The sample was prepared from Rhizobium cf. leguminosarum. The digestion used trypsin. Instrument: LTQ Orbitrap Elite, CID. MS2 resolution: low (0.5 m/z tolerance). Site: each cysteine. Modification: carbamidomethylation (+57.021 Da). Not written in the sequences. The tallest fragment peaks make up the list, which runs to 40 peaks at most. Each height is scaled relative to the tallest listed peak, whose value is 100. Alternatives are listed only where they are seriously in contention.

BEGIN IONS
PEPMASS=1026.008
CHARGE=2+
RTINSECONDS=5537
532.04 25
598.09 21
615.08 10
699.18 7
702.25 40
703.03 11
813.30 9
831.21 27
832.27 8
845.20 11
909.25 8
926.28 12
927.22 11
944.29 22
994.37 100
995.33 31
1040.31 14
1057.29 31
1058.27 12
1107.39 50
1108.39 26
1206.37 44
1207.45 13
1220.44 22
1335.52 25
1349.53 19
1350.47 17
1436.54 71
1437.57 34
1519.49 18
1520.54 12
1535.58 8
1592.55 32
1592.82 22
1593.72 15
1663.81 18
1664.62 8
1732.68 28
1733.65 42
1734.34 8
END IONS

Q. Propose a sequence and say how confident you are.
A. AMNAAGVTEVIYEGINVGDK
Conf.: very strong

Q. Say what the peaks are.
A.
- 532.04: y5
- 702.25: y7
- 831.21: y8
- 994.37: y9
- 1107.39: y10
- 1206.37: y11
- 1335.52: y12
- 1436.54: y13
- 1535.58: y14
- 1592.55: y15
- 1663.81: y16
- 615.08: b7
- 845.20: b9
- 944.29: b10
- 1057.29: b11
- 1220.44: b12
- 1349.53: b13
- 1519.49: b15
- 1732.68: b17
- 813.30: y8-18
- 598.09: b7-17
- 699.18: b8-17
- 926.28: b10-18
- 1040.31: b11-17
- 995.33: y9 iso1
- 1058.27: b11 iso1
- 1108.39: y10 iso1
- 1207.45: y11 iso1
- 1350.47: b13 iso1
- 1437.57: y13 iso1
- 1520.54: b15 iso1
- 1664.62: y16 iso1

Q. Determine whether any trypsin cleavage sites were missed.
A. No missed sites.

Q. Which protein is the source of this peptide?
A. Branched chain amino acid ABC transporter substrate-binding protein (BA011_14875, A0A1B1CB12, Rhizobium leguminosarum), residues 183 to 202 (not unique: other genes encoding it, 8).